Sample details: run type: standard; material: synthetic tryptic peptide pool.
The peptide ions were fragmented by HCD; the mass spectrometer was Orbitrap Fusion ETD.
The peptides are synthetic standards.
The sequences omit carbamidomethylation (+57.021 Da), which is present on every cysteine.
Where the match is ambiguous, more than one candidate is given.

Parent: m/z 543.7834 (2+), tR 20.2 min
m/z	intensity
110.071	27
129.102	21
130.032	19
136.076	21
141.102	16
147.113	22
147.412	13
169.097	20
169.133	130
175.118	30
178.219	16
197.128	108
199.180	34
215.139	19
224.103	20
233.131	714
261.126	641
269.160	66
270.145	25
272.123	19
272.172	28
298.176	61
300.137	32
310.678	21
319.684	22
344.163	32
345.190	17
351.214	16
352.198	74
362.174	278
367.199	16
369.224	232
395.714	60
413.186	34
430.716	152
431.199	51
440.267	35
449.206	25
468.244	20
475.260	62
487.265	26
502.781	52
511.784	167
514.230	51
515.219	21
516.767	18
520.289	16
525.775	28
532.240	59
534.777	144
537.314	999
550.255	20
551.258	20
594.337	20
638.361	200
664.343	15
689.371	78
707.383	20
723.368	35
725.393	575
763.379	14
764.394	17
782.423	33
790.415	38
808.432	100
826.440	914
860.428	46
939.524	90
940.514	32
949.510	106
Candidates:
- M[+15.9949]LTSTPAPPR (99%)
Modified residues: oxidation on M1 | Monoisotopic mass: 1085.5539 Da | Precursor mass error: -1.5 ppm | Observed mass: 1085.552 Da
Annotated peaks: 141.102 internal-PA-CO; 169.097 internal-PA; 175.118 y1; 197.128 b2-CH4SO; 215.139 internal-LT; 233.131 a2; 261.126 b2; 269.160 y5++; 270.145 internal-TPA; 272.172 y2; 298.176 b3-CH4SO; 310.678 y6-H2O++; 319.684 y6++; 344.163 b3-H2O; 351.214 y3-H2O; 352.198 y3-NH3; 362.174 b3; 367.199 internal-TPAP; 369.224 y3; 431.199 b4-H2O; 449.206 b4; 511.784 precursor-CH4SO++; 520.289 y5-NH3; 532.240 b5-H2O; 534.777 precursor-H2O++; 537.314 y5; 550.255 b5; 638.361 y6; 707.383 y7-H2O; 725.393 y7; 808.432 y8-H2O; 826.440 y8; 939.524 y9; 940.514 y9 M+1